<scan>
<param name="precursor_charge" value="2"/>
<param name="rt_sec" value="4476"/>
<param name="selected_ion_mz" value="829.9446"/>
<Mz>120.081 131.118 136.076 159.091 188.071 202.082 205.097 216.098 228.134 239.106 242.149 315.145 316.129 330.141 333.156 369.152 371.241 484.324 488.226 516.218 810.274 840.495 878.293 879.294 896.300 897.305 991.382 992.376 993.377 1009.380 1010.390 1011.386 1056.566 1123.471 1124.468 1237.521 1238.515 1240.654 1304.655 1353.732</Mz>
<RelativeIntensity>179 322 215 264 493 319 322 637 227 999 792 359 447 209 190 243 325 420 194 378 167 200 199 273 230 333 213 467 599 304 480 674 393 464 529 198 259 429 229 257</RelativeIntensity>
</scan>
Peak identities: 242.149 is b(2) | 371.241 is y(3) | 484.324 is y(4) | 840.495 is y(7) | 1056.566 is y(9) | 1240.654 is y(11)-CH4SO | 1304.655 is y(11) | 1353.732 is y(12)-CH4SO
Shortlist: {"LQITM(ox)SEQLDLPVR": "90%"}
PTMs: oxidation on M5
Formula: C71H123N19O24S
Calculated monoisotopic mass: 1657.8709 Da
Explained intensity: 21%
Taxon: Homo sapiens
Cleavage: one end was not made by the enzyme

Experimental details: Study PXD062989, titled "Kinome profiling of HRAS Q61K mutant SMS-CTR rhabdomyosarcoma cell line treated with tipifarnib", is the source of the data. The sample under study is from Homo sapiens. Digestion of the proteins employed trypsin. Acquisition: HCD on Q Exactive HF.